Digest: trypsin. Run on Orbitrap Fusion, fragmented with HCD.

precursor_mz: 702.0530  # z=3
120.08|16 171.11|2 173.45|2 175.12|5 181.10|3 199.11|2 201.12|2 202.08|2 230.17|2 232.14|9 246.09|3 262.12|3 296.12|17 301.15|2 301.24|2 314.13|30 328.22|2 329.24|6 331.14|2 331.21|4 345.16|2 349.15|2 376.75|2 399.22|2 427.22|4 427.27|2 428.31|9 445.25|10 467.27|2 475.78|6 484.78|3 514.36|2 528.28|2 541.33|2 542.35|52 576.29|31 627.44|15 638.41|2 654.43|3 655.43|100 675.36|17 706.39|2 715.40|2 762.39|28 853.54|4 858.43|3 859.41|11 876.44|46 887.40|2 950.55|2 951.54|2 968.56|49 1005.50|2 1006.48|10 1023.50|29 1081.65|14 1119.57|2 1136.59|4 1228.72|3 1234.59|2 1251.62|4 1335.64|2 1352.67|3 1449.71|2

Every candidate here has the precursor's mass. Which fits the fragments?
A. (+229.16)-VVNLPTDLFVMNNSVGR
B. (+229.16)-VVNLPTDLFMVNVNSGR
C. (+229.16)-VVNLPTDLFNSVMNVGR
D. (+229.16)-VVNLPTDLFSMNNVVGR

C ((+229.16)-VVNLPTDLFNSVMNVGR).

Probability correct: 99%
Peak annotations:
| m/z | ion |
|---|---|
| 175.12 | y1 |
| 232.14 | y2 |
| 331.21 | y3 |
| 445.25 | y4 |
| 576.29 | y5 |
| 675.36 | y6 |
| 762.39 | y7 |
| 876.44 | y8 |
| 1023.50 | y9 |
| 1136.59 | y10 |
| 1251.62 | y11 |
| 1352.67 | y12 |
| 1449.71 | y13 |
| 329.24 | b1 |
| 428.31 | b2 |
| 542.35 | b3 |
| 655.43 | b4 |
| 853.54 | b6 |
| 968.56 | b7 |
| 1081.65 | b8 |
| 1228.72 | b9 |
| 858.43 | y8-H2O |
| 859.41 | y8-NH3 |
| 1005.50 | y9-H2O |
| 1006.48 | y9-NH3 |
| 1119.57 | y10-NH3 |
| 1234.59 | y11-NH3 |
| 1335.64 | y12-NH3 |
| 638.41 | b4-NH3 |
| 950.55 | b7-H2O |
| 951.54 | b7-NH3 |
| 301.24 | a1 |
| 514.36 | a3 |
| 627.44 | a4 |
| 171.11 | internal PT-CO |
| 181.10 | internal PT-H2O |
| 199.11 | internal PT |
| 202.08 | internal NS |
| 246.09 | internal MN |
| 262.12 | internal FN |
| 296.12 | internal PTD-H2O |
| 301.15 | internal NSV |
| 314.13 | internal PTD |
| 331.14 | internal FNS-H2O |
| 345.16 | internal VMN |
| 349.15 | internal FNS |
| 427.22 | internal LPTD |
| 120.08 | Imm-F |
| 230.17 | whole tag |